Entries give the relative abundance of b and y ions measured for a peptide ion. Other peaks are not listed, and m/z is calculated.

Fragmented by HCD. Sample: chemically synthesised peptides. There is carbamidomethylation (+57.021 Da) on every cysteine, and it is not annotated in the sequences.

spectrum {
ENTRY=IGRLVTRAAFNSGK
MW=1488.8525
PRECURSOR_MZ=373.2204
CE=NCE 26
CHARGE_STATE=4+
m/z	norm. int.	annotation
146.087	1	y3++
147.113	3	y1+
203.108	1	y4++
204.134	2	y2+
220.653	1	b4++
270.187	1	b5++
289.856	1	b8+++
291.166	2	y3+
313.535	1	b9+++
327.214	1	b3+
398.761	1	b7++
400.572	1	b11+++
405.209	1	y4+
425.730	1	y8++
434.280	1	b8++
440.298	1	b4+
440.590	1	y12+++
448.590	1	b13+++
459.597	100	y13+++
469.798	7	b9++
476.254	4	y9++
525.788	1	y10++
543.333	5	b10++
552.278	1	y5+
582.330	1	y11++
600.354	3	b11++
623.315	1	y6+
694.352	1	y7+
}

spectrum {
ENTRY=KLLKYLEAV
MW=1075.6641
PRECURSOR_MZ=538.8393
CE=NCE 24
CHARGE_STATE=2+
m/z	norm. int.	annotation
118.086	21	y1+
189.123	48	y2+
242.186	19	b2+
318.166	9	y3+
355.270	24	b3+
431.250	2	y4+
444.781	19	b7++
474.792	1	y8++
480.300	100	b8++
483.365	13	b4+
594.313	8	y5+
646.429	9	b5+
722.408	16	y6+
759.513	20	b6+
835.492	61	y7+
888.555	52	b7+
948.576	57	y8+
959.592	26	b8+
}

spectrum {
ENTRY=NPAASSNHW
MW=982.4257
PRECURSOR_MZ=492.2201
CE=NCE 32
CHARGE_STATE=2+
m/z	norm. int.	annotation
205.097	35	y1+
212.103	72	b2+
283.140	30	b3+
342.156	62	y2+
354.177	9	b4+
435.199	46	y8++
456.199	13	y3+
543.231	44	y4+
630.263	98	y5+
701.300	100	y6+
772.337	75	y7+
}

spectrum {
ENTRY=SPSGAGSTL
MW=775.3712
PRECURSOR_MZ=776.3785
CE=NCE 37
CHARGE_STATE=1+
m/z	norm. int.	annotation
132.102	4	y1+
185.092	100	b2+
233.150	36	y2+
272.124	26	b3+
320.182	4	y3+
329.146	57	b4+
400.183	43	b5+
457.204	24	b6+
544.236	6	b7+
592.294	2	y7+
689.346	10	y8+
}